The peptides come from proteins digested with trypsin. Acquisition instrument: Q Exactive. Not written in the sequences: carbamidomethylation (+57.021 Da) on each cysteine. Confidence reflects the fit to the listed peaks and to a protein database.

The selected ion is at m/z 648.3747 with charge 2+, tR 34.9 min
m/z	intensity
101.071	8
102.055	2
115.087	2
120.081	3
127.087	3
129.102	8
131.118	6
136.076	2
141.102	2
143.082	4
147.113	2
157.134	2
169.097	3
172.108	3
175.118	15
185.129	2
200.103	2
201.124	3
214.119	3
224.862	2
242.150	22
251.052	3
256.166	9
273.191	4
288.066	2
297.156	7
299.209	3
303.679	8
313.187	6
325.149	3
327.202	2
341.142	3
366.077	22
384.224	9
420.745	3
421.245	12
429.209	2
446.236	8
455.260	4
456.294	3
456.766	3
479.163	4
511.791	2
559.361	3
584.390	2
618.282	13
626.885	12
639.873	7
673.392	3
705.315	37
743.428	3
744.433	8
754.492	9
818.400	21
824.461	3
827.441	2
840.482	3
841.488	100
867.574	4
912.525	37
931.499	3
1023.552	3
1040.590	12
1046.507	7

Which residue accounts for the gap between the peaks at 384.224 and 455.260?
Spacing 71.036 -> alanine (A), residue mass 71.037.

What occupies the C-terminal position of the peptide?
Arginine, symbol R.

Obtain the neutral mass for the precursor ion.
Subtract 1.00728 from the m/z and multiply the result by 2: 1294.735 Da.

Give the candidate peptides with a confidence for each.
  AALQAPANGTLLR [99%]

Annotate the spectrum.
841.488 -> y8, 912.525 -> y9, 242.150 -> int LQ, 175.118 -> y1, 421.245 -> y8++, 1040.590 -> y10, 384.224 -> b4, 256.166 -> b3, 744.433 -> y7, 101.071 -> immonium Q, 297.156 -> int QAP, 313.187 -> int ALQ, 455.260 -> b5, 143.082 -> b2, 1023.552 -> y10-NH3, 169.097 -> int AP, 559.361 -> y5, 824.461 -> y8-NH3, 456.766 -> y9++, 673.392 -> y6, 172.108 -> int QA-CO, 511.791 -> y10-H2O++, 157.134 -> int AL-CO, 200.103 -> int QA, 115.087 -> a2, 185.129 -> int AL, 141.102 -> int AP-CO

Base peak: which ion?
The ion y8 accounts for m/z 841.488: the last 8 residues (PANGTLLR), charge 1+.

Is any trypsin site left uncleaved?
Zero.

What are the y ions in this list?
y1, y5, y6, y7, y8, y9 and y10.